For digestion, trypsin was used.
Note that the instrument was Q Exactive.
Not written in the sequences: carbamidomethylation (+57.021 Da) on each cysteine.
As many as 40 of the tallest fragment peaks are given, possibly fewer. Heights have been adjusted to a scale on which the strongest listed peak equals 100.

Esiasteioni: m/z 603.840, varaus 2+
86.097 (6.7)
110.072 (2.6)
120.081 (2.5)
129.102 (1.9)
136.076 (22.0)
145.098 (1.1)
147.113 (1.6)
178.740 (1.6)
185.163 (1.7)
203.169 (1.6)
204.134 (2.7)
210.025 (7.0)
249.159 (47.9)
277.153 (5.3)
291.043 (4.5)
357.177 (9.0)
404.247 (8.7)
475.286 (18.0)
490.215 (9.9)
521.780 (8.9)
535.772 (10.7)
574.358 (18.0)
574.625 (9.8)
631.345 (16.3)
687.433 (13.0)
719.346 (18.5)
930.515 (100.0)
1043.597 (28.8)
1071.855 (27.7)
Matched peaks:
y1 147.113
y4 404.247
y5 475.286
y6 574.358
y7 687.433
y9 930.515
y10 1043.597
b2 277.153
y1-18 129.102
a2 249.159
internal IDQ 357.177
immonium L/I 86.097
immonium Y 136.076
Proposed peptide: YIDQLVAGSLK 99%
Calculated mass: 1205.6656 Da; Bonds covered: 7 of 10; Observed mass: 1205.665 Da; Order taken from the database: D3-Q4, G8-L10